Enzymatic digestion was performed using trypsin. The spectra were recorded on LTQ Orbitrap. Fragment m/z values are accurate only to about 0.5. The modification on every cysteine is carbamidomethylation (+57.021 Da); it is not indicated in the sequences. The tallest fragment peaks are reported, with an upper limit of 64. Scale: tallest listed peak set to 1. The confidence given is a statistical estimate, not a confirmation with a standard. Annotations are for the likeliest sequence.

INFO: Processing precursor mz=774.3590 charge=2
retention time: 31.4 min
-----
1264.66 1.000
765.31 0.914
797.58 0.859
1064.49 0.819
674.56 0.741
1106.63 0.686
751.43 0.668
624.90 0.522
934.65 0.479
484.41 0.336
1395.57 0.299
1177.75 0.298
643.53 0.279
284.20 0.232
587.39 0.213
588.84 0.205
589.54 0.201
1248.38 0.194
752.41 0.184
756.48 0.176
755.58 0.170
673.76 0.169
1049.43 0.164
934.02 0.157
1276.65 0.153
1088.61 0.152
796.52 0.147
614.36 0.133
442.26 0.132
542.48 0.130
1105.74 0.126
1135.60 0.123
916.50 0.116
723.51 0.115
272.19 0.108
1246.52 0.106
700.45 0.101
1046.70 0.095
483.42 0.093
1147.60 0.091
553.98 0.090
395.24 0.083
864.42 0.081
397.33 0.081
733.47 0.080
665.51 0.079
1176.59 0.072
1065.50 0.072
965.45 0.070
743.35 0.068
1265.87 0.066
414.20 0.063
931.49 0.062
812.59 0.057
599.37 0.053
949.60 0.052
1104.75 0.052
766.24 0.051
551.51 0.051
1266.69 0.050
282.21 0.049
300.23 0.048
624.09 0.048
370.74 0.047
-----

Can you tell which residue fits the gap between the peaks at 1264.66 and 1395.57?
Spacing 130.91 -> methionine (M), residue mass 131.04.

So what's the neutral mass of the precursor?
1546.703 Da; that is (m/z − 1.00728) times 2.

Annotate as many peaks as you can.
m/z 1264.66: b13
m/z 765.31: parent-H2O++
m/z 797.58: y7
m/z 1064.49: b11
m/z 674.56: y13++
m/z 1106.63: y10
m/z 751.43: b8
m/z 624.90: y12++
m/z 934.65: y8
m/z 484.41: y4
m/z 1395.57: b14
m/z 1177.75: y11
m/z 284.20: y2
m/z 589.54: y11++
m/z 752.41: b8 isotope
m/z 1049.43: y9
m/z 1088.61: y10-H2O
m/z 614.36: b7
m/z 442.26: b5
m/z 1135.60: b12
m/z 916.50: y8-H2O
m/z 272.19: a3
m/z 1246.52: b13-H2O
m/z 700.45: y6
m/z 553.98: y10++
m/z 395.24: y3-H2O
m/z 733.47: b8-H2O
m/z 665.51: y13-H2O++
m/z 1065.50: b11 isotope
m/z 414.20: a5
m/z 931.49: b10-H2O
m/z 599.37: y5
m/z 949.60: b10
m/z 282.21: b3-H2O
m/z 300.23: b3

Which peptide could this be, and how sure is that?
AEVAAGDHPTDAEMK[+6.0201] [almost certain]

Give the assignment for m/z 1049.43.
Peak m/z 1049.43 -> y9: the last 9 residues (DHPTDAEMK), charge 1+.

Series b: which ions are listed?
b3, b5, b7, b8, b10, b11, b12, b13 and b14.